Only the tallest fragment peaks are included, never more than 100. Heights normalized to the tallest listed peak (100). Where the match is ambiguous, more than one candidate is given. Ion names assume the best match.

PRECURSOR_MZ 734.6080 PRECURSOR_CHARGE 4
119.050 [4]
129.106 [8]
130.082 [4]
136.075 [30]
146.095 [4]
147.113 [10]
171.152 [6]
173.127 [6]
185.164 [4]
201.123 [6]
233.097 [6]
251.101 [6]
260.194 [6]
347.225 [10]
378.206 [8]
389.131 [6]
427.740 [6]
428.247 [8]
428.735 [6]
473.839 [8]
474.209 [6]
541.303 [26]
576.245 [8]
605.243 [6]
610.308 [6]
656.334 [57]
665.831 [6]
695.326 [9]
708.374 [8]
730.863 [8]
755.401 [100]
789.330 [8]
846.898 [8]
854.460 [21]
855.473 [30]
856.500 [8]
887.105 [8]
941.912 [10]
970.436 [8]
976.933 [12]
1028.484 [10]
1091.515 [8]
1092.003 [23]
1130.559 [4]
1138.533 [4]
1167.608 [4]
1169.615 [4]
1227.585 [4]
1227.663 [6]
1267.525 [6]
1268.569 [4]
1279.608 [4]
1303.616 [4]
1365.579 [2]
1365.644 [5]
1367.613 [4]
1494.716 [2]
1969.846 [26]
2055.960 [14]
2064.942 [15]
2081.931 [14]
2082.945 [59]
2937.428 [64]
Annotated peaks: 147.113 is y1 +K, 260.194 is y2 +I, 347.225 is y3 +S, 541.303 is y5 +GH, 656.334 is y6 +D, 755.401 is y7 +V, 378.206 is y7++, 854.460 is y8 +V, 427.740 is y8++, 1169.615 is y11 +DSL, 789.330 is b7, 2081.931 is b19, 2064.942 is b19-NH3, 251.101 is a2, 173.127 is SL-CO internal, 201.123 is SL internal, 389.131 is SEGD internal, 136.075 is imm Y
Peptide call: YDSTHGQYKGEVKSEGDSLVVDGHSIK
Estimated confidence: 0.90
PTMs: none | Elemental formula: C126H195N35O46 | Calculated mass: 2934.3995 Da | Error: +1.1 ppm | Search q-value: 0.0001 | Residues whose order the peaks leave open: Y1-Q7, Y8-G16, D17-L19, G23-H24

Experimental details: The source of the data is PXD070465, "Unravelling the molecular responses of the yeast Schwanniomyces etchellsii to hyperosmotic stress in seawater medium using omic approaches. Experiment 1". Sample conditions: organism: Schwanniomyces etchellsii; strain: CECT 11406; material: yeast cells. Digested with trypsin. Mass spectrometer: TripleTOF 6600+.